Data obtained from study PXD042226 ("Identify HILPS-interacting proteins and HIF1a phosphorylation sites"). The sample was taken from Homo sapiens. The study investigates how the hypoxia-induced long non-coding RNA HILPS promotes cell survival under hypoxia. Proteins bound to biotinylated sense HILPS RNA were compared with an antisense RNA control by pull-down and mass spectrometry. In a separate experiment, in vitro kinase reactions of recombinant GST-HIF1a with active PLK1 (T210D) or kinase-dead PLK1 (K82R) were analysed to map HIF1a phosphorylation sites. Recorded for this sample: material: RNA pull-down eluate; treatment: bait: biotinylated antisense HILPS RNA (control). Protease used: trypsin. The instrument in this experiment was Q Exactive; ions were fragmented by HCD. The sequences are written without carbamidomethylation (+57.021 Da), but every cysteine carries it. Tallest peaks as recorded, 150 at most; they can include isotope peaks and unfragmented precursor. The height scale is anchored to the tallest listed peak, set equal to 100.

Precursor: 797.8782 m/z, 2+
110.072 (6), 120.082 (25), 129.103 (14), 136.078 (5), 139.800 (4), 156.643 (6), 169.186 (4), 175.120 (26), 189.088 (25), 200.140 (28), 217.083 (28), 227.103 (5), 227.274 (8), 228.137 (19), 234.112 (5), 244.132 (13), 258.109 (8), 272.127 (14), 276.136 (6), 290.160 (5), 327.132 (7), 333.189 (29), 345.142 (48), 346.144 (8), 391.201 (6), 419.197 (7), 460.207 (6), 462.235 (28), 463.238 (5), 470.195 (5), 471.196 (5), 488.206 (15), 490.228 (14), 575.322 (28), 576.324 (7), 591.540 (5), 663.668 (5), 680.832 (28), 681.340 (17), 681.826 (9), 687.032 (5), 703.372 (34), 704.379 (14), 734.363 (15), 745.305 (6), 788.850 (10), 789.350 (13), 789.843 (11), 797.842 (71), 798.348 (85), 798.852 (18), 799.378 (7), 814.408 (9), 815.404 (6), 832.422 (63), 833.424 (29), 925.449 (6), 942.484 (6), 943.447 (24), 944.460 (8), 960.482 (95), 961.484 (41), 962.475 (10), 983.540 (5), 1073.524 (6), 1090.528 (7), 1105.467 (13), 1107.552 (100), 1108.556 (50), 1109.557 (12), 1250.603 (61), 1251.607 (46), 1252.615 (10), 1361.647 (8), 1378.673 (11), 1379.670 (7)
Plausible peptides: {"SEQE(+14.02)FQEQLESAR": "90%"}
Modifications: methylation on E4 | Molecular formula: C66H103N19O27 | Precursor error: +9.3 ppm | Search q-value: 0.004 | Organism: Homo sapiens | Residues the ladder does not order: S1-E2, S11-A12
Labelled peaks: [(175.12, "y_1"), (333.19, "y_3"), (462.24, "y_4"), (575.32, "y_5"), (703.37, "y_6"), (832.42, "y_7"), (960.48, "y_8"), (1107.55, "y_9"), (1250.60, "y_10"), (1378.67, "y_11"), (217.08, "b_2"), (345.14, "b_3"), (488.21, "b_4"), (814.41, "y_7-H2O"), (942.48, "y_8-H2O"), (943.45, "y_8-NH3"), (1090.53, "y_9-NH3"), (1361.65, "y_11-NH3"), (680.83, "y_11-H2O 2+"), (327.13, "b_3-H2O"), (470.20, "b_4-H2O"), (189.09, "a_2"), (460.21, "a_4"), (244.13, "internal QE(+14.02)-CO"), (258.11, "internal EQ"), (272.13, "internal QE(+14.02)"), (276.14, "internal FQ"), (419.20, "internal QE(+14.02)F"), (120.08, "Imm-F"), (346.14, "b_3 M+1"), (463.24, "y_4 M+1"), (576.32, "y_5 M+1"), (681.34, "y_11-H2O 2+ M+1"), (704.38, "y_6 M+1"), (815.40, "y_7-H2O M+1"), (833.42, "y_7 M+1"), (961.48, "y_8 M+1"), (1108.56, "y_9 M+1"), (1109.56, "y_9 M+2"), (1251.61, "y_10 M+1"), (1252.62, "y_10 M+2"), (1379.67, "y_11 M+1")]